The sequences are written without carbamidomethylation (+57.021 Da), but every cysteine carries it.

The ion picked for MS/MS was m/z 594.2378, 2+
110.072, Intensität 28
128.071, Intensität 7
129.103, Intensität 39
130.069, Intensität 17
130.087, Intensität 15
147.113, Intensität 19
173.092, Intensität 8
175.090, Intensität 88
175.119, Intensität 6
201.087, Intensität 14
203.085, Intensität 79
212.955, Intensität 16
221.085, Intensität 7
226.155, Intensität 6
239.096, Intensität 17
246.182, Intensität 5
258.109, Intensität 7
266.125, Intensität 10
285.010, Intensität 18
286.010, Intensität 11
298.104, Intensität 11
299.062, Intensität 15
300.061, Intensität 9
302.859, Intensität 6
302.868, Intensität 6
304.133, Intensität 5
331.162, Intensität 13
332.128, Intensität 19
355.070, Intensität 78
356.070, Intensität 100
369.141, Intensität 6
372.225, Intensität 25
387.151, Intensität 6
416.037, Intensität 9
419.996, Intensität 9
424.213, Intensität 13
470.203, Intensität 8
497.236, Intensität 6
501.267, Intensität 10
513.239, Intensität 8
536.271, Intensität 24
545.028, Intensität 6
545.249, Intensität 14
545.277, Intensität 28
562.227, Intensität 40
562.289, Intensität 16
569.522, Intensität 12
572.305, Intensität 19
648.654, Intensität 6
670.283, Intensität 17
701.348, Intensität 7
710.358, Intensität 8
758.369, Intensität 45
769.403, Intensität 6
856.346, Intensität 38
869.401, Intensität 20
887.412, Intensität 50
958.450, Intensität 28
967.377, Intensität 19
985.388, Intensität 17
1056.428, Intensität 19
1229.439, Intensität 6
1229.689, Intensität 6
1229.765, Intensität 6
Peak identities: y1 at 147.113, y2 at 246.182, y4 at 470.203, y6 at 670.283, y8 at 856.346, y9 at 985.388, y10 at 1056.428, b2 at 203.085, b3 at 332.128, y1-H2O at 129.103, y1-NH3 at 130.087, y4-H3PO4 at 372.225, y5-H3PO4 at 501.267, y6-H3PO4 at 572.305, y7-H3PO4 at 701.348, y8-H3PO4 at 758.369, y9-H3PO4 at 887.412, y9-H2O at 967.377, y10-H3PO4 at 958.450, a2 at 175.090, a3 at 304.133, p-H3PO4^2+ at 545.249, int(AE-CO) at 173.092, int(AE) at 201.087, int(AEG) at 258.109, int(AEGE) at 387.151
Hits: {"MAEGEAEGS(ph)VK": "high, 99%"}
PTMs: phosphorylation on S9 | Matched intensity: 50% | Protein's organism: Homo sapiens | Residues the ladder does not order: G4-E5, A6-E7, G8-S9

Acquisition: Species sampled: Homo sapiens. Experimental condition: material: brain tissue, entorhinal cortex; clinical group: Alzheimer's disease (Braak stage III-IV); extract: Fe(III)-IMAC phosphopeptide enrichment. The digesting enzyme was trypsin. Fragmentation: HCD; instrument: Q Exactive HF.